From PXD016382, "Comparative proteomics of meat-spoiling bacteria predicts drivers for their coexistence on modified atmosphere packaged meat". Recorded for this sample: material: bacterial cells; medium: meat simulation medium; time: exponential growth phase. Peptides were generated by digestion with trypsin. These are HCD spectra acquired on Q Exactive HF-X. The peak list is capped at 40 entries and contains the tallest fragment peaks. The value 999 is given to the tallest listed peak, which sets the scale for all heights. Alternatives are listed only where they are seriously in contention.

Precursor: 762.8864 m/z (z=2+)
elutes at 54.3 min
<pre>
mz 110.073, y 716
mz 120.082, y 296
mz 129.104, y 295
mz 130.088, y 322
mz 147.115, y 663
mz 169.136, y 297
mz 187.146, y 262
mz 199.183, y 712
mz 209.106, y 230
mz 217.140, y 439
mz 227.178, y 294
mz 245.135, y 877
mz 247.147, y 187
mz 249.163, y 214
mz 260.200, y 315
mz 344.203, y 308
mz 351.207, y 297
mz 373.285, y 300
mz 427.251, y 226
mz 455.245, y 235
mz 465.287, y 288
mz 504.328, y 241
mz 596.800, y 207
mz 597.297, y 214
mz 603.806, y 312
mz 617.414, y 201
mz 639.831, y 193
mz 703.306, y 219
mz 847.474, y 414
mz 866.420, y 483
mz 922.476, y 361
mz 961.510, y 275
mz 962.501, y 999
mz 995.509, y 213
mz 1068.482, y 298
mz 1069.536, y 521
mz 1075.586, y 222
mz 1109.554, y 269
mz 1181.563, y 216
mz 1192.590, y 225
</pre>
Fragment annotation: 245.135 [b2] | 147.115 [y1] | 866.420 [y8] | 217.140 [a2] | 130.088 [y1-NH3] | 344.203 [b3] | 1068.482 [y10] | 120.082 [imm. F] | 129.104 [y1-H2O] | 1181.563 [y11]
Peptide candidates:
1) LMVLSDPEMSGAFK, strong, 90%
Monoisotopic mass: 1523.7364 Da
Explained intensity: 30%
Cleavages seen: 5 of 13
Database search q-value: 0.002
Peptide ends: one end was not made by the enzyme